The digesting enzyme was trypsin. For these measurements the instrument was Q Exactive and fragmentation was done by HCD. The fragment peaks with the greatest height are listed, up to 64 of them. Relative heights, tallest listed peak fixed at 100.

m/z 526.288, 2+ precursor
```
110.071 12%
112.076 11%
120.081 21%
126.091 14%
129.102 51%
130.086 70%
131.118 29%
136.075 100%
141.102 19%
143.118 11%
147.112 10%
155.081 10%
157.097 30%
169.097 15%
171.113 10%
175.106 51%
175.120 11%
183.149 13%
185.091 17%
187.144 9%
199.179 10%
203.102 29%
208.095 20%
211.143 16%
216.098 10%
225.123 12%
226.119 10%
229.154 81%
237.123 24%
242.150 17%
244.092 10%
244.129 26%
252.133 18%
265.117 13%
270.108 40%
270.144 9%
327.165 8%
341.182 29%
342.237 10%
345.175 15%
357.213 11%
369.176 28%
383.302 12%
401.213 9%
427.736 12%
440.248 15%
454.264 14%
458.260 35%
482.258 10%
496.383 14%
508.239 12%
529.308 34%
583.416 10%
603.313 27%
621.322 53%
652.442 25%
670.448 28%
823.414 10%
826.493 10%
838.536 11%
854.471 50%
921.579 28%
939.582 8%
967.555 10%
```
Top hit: TTYTDKLPL
Chance of being right: 0.25
Also possible: another sequence or form, 0.75
Measured neutral mass: 1050.561 Da
Fragment assignments:
Imm-Y: 136.075
a2: 175.106
b2-H2O: 185.091
b2: 203.102
y2-H2O: 211.143
y2: 229.154
int. TDK-H2O: 327.165
y3: 342.237
int. TDK: 345.175
int. DKL: 357.213
int. DKLP: 454.264
int. TDKL: 458.260
int. YTDK: 508.239
b7: 823.414